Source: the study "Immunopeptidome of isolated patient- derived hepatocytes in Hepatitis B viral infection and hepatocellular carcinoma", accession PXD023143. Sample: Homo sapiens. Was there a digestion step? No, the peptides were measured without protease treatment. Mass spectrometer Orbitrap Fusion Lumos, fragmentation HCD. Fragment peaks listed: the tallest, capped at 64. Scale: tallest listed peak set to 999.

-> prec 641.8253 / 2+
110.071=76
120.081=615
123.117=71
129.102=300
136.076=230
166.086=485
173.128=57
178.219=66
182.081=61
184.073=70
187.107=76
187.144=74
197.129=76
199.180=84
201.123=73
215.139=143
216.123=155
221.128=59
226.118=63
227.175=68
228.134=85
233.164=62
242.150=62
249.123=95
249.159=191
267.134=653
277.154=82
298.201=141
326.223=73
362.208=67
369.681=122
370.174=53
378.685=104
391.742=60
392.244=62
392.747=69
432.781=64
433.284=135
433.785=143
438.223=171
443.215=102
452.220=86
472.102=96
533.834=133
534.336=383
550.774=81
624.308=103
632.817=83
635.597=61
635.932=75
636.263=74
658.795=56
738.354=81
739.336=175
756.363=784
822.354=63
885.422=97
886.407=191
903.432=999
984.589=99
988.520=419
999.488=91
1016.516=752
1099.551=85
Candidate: QIRNEDFLTF
Probability correct: 75%
Ion assignments:
- 120.08: F immonium
- 166.09: y1
- 187.14: LT-CO internal
- 197.13: LT-H2O internal
- 215.14: LT internal
- 242.15: b2
- 249.12: y2-H2O
- 267.13: y2
- 362.21: y3-H2O
- 369.68: b6-H2O++
- 370.17: b6-NH3++
- 378.69: b6++
- 443.22: b7-H2O++
- 452.22: b7++
- 550.77: b9-NH3++
- 624.31: b5-NH3
- 632.82: p-H2O++
- 738.35: b6-H2O
- 739.34: b6-NH3
- 756.36: b6
- 885.42: b7-H2O
- 886.41: b7-NH3
- 903.43: b7
- 988.52: a8
- 999.49: b8-NH3
- 1016.52: b8
- 1099.55: b9-H2O